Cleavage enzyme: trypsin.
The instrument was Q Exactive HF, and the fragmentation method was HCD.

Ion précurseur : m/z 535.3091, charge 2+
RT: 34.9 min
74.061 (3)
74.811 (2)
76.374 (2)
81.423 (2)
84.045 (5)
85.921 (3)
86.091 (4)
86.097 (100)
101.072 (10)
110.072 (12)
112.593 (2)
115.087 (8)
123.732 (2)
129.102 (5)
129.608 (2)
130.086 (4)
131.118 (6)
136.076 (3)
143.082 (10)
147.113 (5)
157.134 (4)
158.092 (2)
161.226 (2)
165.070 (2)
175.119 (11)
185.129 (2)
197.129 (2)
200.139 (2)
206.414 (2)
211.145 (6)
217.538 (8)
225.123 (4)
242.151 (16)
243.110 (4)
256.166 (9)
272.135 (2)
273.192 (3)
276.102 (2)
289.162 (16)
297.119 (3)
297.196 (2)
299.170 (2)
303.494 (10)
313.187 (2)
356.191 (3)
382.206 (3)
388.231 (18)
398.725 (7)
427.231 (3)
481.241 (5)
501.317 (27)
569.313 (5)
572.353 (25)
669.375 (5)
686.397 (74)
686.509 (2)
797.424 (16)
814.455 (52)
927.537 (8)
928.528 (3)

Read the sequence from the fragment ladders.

Neutral mass 1068.604 Da (precursor m/z 535.3091, 2+).

From a start of water plus a proton (19.018), the y ions read from the C-terminal end:
y1 175.119: +156.101 = R
y2 289.162: +114.043 = N
y3 388.231: +99.069 = V
y4 501.317: +113.086 = L/I
y5 572.353: +71.036 = A
y6 686.397: +114.044 = N
y7 814.455: +128.058 = Q
y8 927.537: +113.082 = L/I
Step from the last y ion to MH+: 142.07 = a mass that would fit A + A

b-ion series, N-terminus onward, starting at 1.007 (a proton):
b2 143.082: +142.075 = a mass that would fit A + A
b3 256.166: +113.084 = L/I
b? 569.313: +313.147 = residues left unassigned

Reading, N- to C-terminus: [gap 142.075]LQNALVNR (unresolved stretches are given as masses). Read L as L or I.

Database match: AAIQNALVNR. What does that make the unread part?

142.075 Da is AA, whose residues add up to 142.074.
The peptide's calculated mass is 1068.604 Da.

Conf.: confident, 99%
Labelled peaks: y1 at 175.119, y2 at 289.162, y3 at 388.231, y4 at 501.317, y5 at 572.353, y6 at 686.397, y7 at 814.455, y8 at 927.537, b2 at 143.082, b3 at 256.166, b6 at 569.313, y1-NH3 at 158.092, y2-NH3 at 272.135, y6-NH3 at 669.375, y7-NH3 at 797.424, b5-NH3 at 481.241, a2 at 115.087, internal AI-CO at 157.134, internal AI at 185.129, internal IQ at 242.151, internal QN at 243.110, internal NAL at 299.170, internal AIQ at 313.187, internal IQN at 356.191, internal AIQN at 427.231, Imm-Q-NH3 at 84.045, Imm-L/I at 86.097, Imm-Q at 101.072